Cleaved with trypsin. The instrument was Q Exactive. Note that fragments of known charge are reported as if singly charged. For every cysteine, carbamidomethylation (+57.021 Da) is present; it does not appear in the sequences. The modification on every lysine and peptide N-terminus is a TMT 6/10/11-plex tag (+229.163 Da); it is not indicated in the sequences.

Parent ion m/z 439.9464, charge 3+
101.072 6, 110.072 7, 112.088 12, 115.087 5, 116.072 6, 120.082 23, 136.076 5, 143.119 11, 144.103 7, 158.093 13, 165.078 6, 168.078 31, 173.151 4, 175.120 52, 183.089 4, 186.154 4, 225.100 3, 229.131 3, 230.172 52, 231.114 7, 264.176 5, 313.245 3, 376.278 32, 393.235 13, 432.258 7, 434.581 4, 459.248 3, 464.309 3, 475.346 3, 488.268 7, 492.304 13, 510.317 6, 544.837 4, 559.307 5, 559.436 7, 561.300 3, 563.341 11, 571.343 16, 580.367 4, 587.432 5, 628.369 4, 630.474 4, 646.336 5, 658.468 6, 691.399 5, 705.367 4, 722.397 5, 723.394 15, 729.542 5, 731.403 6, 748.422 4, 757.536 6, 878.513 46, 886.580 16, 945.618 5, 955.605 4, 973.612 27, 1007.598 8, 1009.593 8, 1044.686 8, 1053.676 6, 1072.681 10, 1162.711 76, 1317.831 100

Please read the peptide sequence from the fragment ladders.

Precursor neutral mass is 1316.817 Da (m/z 439.9464, charge state 3+).

y-ion series, C-terminus onward, starting at 19.018 (water plus a proton):
y1 175.120: +156.102 = R
y? 432.258: +257.138 = a gap that fits R + T (order open)
y? 561.300: +129.042 = E
y? 731.403: +170.103 = a gap that fits A + V, or G + L/I (order open)
MH+ minus the last y ion: 586.42 = K(+229.16) with the terminal +229.16

Reading from the N-terminal end, the b series starts at a proton (1.007):
b1 587.432: +586.425 = K(+229.16) with the terminal +229.16
b2 658.468: +71.036 = A
b3 757.536: +99.068 = V
b4 886.580: +129.044 = E
b5 973.612: +87.032 = S
b6 1072.681: +99.069 = V
Subtract the last b ion from the whole peptide (MH+, less water): 227.13 = a gap that fits A + R, or L/I + N, or Q + V (order open)

The complement of y 175.120 lies 71.03 from b 1072.681: A

Spectrum assigned to KAVESVAR (calc. 1316.818 Da).

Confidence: 0.99
Explained peaks: 112.088 (imm(R-NH3)) | 158.093 (y1-NH3) | 175.120 (y1) | 229.131 (y2-NH3) | 230.172 (cleaved tag) | 432.258 (y4) | 559.436 (a1) | 561.300 (y5) | 587.432 (b1) | 630.474 (a2) | 658.468 (b2) | 729.542 (a3) | 731.403 (y7) | 757.536 (b3) | 886.580 (b4) | 945.618 (a5) | 955.605 (b5-H2O) | 973.612 (b5) | 1044.686 (a6) | 1072.681 (b6) | 1317.831 (precursor)